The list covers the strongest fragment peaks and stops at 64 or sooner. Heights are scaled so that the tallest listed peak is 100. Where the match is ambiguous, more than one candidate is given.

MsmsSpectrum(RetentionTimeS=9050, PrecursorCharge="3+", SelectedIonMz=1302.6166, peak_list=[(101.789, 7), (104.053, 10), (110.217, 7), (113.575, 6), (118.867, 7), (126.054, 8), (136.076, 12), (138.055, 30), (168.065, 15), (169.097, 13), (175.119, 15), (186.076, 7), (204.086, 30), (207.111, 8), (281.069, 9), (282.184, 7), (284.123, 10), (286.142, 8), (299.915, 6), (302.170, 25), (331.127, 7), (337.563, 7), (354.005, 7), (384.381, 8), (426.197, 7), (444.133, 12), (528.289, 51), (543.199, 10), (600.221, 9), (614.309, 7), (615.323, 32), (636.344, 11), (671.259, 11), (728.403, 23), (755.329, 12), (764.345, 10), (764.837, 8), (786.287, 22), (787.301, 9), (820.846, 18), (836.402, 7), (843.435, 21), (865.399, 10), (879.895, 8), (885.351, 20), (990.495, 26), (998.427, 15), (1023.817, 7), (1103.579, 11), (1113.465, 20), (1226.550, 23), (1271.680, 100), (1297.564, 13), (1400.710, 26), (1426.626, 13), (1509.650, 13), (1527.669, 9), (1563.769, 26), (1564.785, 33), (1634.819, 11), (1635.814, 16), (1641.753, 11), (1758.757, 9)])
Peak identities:
175.119	y1 +R
528.289	y4 +PQQ
615.323	y5 +S
728.403	y6 +L
843.435	y7 +D
990.495	y8 +F
1103.579	y9 +L
1271.680	y11 +PA
636.344	y11^2+
1400.710	y12 +E
1563.769	y13 +Y
1634.819	y14 +A
281.069	b2 +C[Pyro-carbamidomethyl]H
444.133	b3 +Y
543.199	b4 +V
600.221	b5 +G
671.259	b6 +A
786.287	b7 +D
885.351	b8 +V
998.427	b9 +L
1113.465	b10 +D
1226.550	b11 +L
1297.564	b12 +A
1426.626	b13 +E
1527.669	b14 +T
764.345	b14^2+
1509.650	b14-H2O
755.329	b14-H2O^2+
820.846	b15-H2O^2+
169.097	PA internal
331.127	SADG internal
104.053	M immonium
136.076	Y immonium
1564.785	y13 13C
1635.814	y14 13C
Rank 1: C[Pyro-carbamidomethyl]HYVGADVLDLAETMVASADGLAYEPALFDLSPQQR
Match confidence: 75%
Precursor neutral mass: 3904.828 Da

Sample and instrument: The sample is from Mus musculus. Experimental condition: genotype: wild type; material: intestine; extract: integral membrane fraction (carbonate-extracted); time: adult. Protease: trypsin.